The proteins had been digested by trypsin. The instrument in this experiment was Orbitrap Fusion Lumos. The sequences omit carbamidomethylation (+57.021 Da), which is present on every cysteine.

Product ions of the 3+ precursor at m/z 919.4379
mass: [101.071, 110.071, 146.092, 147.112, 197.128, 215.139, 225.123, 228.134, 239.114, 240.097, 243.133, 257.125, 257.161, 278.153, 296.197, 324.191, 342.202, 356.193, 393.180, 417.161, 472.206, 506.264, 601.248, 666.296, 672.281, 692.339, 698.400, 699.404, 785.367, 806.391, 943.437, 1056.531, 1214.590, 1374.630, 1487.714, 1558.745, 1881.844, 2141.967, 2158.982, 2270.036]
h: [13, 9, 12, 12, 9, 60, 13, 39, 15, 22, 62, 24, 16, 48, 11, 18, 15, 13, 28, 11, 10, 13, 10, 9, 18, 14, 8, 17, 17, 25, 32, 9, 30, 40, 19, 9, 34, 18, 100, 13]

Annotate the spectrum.
147.112 y1, 278.153 y2, 393.180 y3, 506.264 y4, 692.339 y5, 806.391 y6, 943.437 y7, 1056.531 y8, 1214.590 y10, 1374.630 y11, 1487.714 y12, 1558.745 y13, 2158.982 y19, 243.133 b2, 342.202 b3, 2141.967 y19-17, 2270.036 y20-17, 225.123 b2-18, 324.191 b3-18, 215.139 a2, 228.134 int VQ, 257.125 int QQ, 356.193 int VQQ, 417.161 int SEEA, 472.206 int PGTSE, 601.248 int PGTSEE, 101.071 imm. Q, 110.071 imm. H

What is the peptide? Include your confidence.
ELVQQPGTSEEALCGTLHNWIDMK
P(correct): 0.99

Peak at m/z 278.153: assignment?
The identity of the m/z 278.153 peak is y2: the last 2 residues (MK), charge 1+.

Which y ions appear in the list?
y1, y2, y3, y4, y5, y6, y7, y8, y10, y11, y12, y13 and y19.

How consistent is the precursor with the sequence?
Referenced to the computed m/z of 919.4388, the error is -1.0 ppm.

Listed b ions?
b2 and b3.